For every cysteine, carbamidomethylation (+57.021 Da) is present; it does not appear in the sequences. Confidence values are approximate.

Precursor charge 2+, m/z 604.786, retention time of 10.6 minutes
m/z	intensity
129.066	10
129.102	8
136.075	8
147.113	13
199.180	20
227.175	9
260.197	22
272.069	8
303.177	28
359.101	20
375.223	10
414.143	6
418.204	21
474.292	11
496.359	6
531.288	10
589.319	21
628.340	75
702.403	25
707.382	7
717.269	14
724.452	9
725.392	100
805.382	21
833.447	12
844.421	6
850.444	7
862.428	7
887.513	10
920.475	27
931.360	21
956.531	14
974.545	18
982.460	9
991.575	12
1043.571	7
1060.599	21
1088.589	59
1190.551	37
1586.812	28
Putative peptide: QCSMLDVDLK 99%
Mods: only the fixed ones
Theoretical neutral mass: 1207.5577 Da
Matched intensity: 27%
Residues whose order the peaks leave open: Q1-C2
What each peak is:
y8	920.475
y6	702.403
y2	260.197
y5	589.319
b8-H2O	931.360
b3-NH3	359.101
b6-H2O	717.269
y1	147.113
y7	833.447
y4	474.292
y3	375.223
y1-H2O	129.102
b2-NH3	272.069

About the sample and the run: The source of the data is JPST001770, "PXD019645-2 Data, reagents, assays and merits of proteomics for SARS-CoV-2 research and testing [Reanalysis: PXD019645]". Proteolytic enzyme: trypsin. Mass spectrometer: Orbitrap Fusion Lumos.